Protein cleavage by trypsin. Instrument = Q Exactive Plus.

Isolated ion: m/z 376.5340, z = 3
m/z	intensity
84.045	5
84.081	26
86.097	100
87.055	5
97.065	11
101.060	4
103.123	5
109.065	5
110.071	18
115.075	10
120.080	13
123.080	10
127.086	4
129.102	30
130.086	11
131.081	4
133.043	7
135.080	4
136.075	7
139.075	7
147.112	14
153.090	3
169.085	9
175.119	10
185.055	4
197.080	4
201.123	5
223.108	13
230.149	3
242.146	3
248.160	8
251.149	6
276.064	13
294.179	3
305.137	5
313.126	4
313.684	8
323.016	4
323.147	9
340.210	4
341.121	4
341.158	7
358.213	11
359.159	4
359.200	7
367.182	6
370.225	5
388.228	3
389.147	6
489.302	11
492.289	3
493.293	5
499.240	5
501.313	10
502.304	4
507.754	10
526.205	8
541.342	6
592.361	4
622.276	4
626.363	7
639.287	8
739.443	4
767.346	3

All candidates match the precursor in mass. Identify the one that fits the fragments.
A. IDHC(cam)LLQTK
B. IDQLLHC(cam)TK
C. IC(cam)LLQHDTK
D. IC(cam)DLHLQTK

D, which is IC(cam)DLHLQTK.

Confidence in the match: very high
Annotation:
86.097,immonium L/I
129.102,y1-H2O
84.081,immonium K-NH3
110.071,immonium H
147.112,y1
276.064,int(C(cam)D)
489.302,y4
130.086,y1-NH3
507.754,y8 2+
248.160,y2
526.205,int(C(cam)DLH)
639.287,b5
313.684,y5 2+
626.363,y5
133.043,immonium C(cam)
251.149,int(LH)
389.147,b3
84.045,immonium Q-NH3
499.240,y8-NH3 2+
370.225,y6 2+
739.443,y6
230.149,y2-H2O
492.289,int(LHLQ)